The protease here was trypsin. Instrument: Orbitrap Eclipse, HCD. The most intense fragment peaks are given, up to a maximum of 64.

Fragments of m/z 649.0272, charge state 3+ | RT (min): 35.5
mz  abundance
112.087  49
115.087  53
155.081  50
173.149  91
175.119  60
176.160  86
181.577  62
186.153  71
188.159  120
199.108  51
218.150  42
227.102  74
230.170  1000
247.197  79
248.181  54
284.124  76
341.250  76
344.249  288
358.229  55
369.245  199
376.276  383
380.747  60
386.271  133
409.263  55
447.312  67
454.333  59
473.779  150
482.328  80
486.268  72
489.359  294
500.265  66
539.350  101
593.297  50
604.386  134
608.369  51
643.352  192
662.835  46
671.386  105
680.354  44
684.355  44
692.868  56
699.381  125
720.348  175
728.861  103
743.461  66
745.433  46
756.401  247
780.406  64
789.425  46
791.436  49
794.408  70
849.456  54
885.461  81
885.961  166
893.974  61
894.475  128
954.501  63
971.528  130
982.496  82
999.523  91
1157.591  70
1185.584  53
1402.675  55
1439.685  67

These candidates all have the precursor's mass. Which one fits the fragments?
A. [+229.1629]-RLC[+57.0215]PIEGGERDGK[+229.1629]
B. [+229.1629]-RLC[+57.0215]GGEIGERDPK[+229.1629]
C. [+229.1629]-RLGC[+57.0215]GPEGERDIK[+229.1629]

Option: C; peptide: [+229.1629]-RLGC[+57.0215]GPEGERDIK[+229.1629]. Matched b and y ions stand at 4 for A, 3 for B and 12 for C.

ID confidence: 99%
Interpreted peaks:
  112.087 imm(R-NH3)
  230.170 whole tag
  284.124 int. GPE
  376.276 y1
  380.747 y4++
  386.271 b1
  473.779 y6++
  482.328 b2-NH3
  489.359 y2
  500.265 b7++
  539.350 b3-NH3
  593.297 b9++
  604.386 y3
  643.352 prec-NH3+++
  662.835 b10-NH3++
  699.381 b4-NH3
  720.348 b11-NH3++
  728.861 b11++
  743.461 y4-NH3
  756.401 b5-NH3
  780.406 y12++
  971.528 a7
  982.496 b7-NH3
  999.523 b7
  1157.591 a9
  1185.584 b9
  1439.685 b11-NH3